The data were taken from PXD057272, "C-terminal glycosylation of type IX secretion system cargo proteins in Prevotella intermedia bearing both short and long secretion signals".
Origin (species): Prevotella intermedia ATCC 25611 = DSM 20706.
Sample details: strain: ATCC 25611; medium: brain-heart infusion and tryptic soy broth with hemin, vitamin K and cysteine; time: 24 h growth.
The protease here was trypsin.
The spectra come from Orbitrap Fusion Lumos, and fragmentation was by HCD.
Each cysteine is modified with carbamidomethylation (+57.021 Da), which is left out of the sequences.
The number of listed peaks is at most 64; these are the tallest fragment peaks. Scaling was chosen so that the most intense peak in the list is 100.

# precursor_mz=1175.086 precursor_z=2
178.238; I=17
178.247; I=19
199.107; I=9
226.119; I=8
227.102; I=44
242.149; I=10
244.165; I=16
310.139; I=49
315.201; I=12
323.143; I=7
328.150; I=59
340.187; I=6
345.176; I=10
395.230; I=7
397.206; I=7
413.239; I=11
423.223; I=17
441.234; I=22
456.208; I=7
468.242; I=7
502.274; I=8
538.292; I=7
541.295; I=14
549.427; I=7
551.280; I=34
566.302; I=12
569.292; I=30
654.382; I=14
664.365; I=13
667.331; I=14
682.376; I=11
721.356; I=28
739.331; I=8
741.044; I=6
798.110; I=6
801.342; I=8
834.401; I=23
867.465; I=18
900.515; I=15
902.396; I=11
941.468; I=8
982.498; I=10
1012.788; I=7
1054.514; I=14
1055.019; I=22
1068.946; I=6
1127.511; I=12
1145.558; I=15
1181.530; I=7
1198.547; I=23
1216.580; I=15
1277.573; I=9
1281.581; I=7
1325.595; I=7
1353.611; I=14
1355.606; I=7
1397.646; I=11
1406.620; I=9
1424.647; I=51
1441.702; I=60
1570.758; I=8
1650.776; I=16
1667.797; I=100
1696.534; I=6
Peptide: AGIPETLPEPQAYDTSINHAPK [99%]
Modified residues: none; Theoretical neutral mass: 2348.1648 Da; Share of listed intensity explained: 67%; Backbone bonds with an ion: 12 of 21; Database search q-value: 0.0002; Organism: Prevotella intermedia; Precursor neutral mass: 2348.157 Da; Order not shown by the fragments: A1-I3, P4-E5, P10-A12, T15-I17, N18-H19, P21-K22
Peak identities: internal-PE-CO 199.107; internal-PQ 226.119; internal-PE 227.102; b3 242.149; y2 244.165; internal-PET-H2O 310.139; y3 315.201; internal-NHA 323.143; internal-PET 328.150; internal-IPE 340.187; internal-GIPE 397.206; internal-IPET 441.234; b5 468.242; a6 541.295; b6-H2O 551.280; y5 566.302; b6 569.292; a7 654.382; b7-H2O 664.365; internal-PETLPE 667.331; b7 682.376; y13^2 721.356; y15^2 834.401; y8 867.465; y17^2 941.468; y9 982.498; y19^2 1054.514; y19^2+i 1055.019; y10 1145.558; y13 1441.702; y14 1570.758; y15-NH3 1650.776; y15 1667.797